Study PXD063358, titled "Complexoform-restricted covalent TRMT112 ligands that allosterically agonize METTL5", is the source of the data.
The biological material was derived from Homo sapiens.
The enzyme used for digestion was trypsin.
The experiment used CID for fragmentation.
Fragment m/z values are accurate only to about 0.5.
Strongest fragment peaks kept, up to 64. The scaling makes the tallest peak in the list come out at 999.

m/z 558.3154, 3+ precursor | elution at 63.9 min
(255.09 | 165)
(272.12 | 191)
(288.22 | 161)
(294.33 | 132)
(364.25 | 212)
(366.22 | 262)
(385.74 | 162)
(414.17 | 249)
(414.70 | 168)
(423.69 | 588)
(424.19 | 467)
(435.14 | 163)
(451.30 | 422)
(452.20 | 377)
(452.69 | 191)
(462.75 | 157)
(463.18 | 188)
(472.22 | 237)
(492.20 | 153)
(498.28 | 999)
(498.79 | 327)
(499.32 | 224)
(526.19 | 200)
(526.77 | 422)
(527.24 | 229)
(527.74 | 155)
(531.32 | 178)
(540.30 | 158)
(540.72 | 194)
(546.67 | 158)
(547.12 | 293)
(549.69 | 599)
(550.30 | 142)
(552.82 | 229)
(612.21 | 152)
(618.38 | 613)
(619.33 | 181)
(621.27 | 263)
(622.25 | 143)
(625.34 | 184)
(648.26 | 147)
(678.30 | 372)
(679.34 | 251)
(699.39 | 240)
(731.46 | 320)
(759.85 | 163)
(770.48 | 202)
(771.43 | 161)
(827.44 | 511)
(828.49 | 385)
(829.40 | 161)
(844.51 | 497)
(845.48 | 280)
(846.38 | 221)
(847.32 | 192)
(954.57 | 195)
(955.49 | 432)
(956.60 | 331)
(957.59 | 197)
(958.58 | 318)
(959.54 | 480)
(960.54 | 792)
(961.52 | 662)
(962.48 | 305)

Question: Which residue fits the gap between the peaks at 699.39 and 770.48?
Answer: The residue matching the gap of 71.09 is alanine (A), residue mass 71.04.

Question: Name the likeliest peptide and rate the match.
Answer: {"(tmtpro)-LLPAAGPAGGEPYR": "99%"}

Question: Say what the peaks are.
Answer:
- 435.14: y3
- 621.27: y5
- 678.30: y6
- 423.69: y8++
- 452.69: y9++
- 531.32: b2
- 699.39: b4
- 770.48: b5
- 827.44: b6
- 462.75: b7++
- 498.28: b8++
- 526.77: b9++
- 622.25: y5 iso1